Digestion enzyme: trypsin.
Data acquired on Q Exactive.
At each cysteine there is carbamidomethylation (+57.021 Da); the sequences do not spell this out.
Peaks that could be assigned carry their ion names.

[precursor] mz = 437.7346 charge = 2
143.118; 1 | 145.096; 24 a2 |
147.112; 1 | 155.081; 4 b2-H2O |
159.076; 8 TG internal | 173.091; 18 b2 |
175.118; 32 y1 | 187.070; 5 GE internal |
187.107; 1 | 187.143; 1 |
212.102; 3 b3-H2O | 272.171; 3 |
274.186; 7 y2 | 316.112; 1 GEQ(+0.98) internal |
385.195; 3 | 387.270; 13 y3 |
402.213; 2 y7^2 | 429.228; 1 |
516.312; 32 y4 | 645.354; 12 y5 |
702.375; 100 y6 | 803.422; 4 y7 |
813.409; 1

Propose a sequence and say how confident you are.
ATGEQ(+0.98)IVR - very high